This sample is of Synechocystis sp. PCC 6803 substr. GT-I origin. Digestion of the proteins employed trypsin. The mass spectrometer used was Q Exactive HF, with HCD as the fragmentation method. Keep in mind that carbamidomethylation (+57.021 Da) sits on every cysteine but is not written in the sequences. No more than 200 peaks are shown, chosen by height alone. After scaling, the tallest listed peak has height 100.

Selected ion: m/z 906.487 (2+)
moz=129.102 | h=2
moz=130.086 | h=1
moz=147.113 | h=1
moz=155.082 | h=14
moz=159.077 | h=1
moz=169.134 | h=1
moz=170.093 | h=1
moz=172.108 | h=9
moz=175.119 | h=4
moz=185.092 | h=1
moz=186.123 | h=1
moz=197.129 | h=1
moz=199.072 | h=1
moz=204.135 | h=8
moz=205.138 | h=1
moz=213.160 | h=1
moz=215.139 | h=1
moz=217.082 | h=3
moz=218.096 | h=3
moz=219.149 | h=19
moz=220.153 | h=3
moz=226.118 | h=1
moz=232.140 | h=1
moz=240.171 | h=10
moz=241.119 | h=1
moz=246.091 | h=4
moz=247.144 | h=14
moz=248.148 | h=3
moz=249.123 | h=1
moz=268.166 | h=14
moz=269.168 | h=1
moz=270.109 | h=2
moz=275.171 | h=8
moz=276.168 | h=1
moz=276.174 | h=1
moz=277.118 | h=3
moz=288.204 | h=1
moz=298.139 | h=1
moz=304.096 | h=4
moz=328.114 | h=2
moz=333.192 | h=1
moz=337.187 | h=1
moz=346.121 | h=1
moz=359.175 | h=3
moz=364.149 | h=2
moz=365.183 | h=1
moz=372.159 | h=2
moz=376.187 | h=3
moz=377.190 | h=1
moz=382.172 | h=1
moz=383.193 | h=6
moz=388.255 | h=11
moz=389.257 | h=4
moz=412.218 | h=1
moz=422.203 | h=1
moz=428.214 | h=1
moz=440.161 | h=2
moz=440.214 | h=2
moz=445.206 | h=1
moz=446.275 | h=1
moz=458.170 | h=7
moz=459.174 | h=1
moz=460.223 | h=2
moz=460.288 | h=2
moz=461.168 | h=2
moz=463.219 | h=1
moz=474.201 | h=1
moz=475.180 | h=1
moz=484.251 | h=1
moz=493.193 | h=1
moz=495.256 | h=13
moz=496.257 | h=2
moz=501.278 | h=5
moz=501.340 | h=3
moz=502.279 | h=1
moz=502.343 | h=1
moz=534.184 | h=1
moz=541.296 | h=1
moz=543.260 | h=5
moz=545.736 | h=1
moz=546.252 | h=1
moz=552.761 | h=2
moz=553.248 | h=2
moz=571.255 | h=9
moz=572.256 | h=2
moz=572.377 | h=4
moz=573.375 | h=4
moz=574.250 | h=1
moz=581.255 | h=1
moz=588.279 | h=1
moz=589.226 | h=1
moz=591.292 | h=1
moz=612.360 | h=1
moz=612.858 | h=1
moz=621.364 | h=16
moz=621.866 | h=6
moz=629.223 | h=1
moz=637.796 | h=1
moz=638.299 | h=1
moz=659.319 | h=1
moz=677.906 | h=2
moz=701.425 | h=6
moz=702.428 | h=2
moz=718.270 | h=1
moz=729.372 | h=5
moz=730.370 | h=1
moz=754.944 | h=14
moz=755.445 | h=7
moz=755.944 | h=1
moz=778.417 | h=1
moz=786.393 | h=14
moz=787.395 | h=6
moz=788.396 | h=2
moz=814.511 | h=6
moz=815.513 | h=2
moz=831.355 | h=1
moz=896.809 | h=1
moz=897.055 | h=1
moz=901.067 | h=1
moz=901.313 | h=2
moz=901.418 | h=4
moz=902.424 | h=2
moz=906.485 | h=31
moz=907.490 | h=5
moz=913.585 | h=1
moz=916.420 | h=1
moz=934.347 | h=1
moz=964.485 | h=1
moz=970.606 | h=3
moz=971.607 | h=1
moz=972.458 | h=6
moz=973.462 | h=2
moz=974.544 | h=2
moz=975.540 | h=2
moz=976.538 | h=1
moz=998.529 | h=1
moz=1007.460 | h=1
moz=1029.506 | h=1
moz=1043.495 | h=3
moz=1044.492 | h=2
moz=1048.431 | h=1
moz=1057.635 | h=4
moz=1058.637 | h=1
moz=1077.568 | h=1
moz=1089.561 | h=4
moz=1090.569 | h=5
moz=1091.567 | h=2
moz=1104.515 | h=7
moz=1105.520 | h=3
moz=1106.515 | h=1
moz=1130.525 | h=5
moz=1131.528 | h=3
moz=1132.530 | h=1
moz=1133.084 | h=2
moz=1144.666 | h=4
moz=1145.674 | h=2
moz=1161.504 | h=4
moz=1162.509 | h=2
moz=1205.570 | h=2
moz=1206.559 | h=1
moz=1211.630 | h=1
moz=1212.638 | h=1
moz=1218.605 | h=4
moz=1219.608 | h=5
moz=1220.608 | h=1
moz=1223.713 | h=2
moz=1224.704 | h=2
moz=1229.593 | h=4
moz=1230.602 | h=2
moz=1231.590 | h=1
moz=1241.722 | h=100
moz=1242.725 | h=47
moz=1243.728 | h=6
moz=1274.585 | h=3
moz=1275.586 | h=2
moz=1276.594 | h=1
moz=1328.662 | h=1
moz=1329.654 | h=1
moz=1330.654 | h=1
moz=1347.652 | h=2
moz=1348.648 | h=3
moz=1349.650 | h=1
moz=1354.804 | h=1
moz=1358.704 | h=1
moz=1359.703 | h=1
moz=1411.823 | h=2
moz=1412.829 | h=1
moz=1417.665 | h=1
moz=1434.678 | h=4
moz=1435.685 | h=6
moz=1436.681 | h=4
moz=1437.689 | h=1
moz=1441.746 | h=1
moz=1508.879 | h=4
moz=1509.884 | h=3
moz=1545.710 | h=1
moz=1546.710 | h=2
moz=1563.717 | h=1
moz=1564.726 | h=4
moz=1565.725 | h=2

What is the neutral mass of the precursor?
Take the m/z, subtract 1.00728, multiply what remains by 2, and you get 1810.959 Da.

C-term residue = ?
R = arginine.

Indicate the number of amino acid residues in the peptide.
18 residues long.

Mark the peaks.
ion	m/z
y1 +R	175.119
y2 +I	288.204
y4 +AT	460.288
y6 +QI	701.425
y7 +L	814.511
y8 +V	913.585
y9 +G	970.606
y10 +S	1057.635
y11 +S	1144.666
y12 +P	1241.722
y12++	621.364
y13 +I	1354.804
y13++	677.906
y14 +G	1411.823
y15 +P	1508.879
y15++	754.944
b3 +N(+0.98)GM	304.096
b5 +PG	458.170
b6 +I	571.255
y12-H2O	1223.713
y12-NH3	1224.704
y12-H2O++	612.360
b5-H2O	440.161
b6-H2O	553.248
a6	543.260
precursor++	906.485
internal PGI	268.166
internal PSSGV	428.214
internal PSSGVL	541.296
internal PGI isotope	269.168
b5 isotope	459.174
b6 isotope	572.256
y12-H2O++ isotope	612.858
y12++ isotope	621.866
y6 isotope	702.428
y15++ isotope	755.445
y15++ 2nd isotope	755.944
y7 isotope	815.513
y9 isotope	971.607
y10 isotope	1058.637
y11 isotope	1145.674
y12 isotope	1242.725
y12 2nd isotope	1243.728
y14 isotope	1412.829
y15 isotope	1509.884

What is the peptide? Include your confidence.
N(+0.98)GMPGIPSSGVLQIATIR
P(correct): 98%
Runners-up: none

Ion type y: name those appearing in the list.
y1, y2, y4, y6, y7, y8, y9, y10, y11, y12, y13, y14 and y15.

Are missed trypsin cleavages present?
No site was missed.

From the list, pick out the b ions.
b3, b5 and b6.

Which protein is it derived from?
Probable transcriptional regulator ycf27 (slr0947, P74314), residues 117 to 134.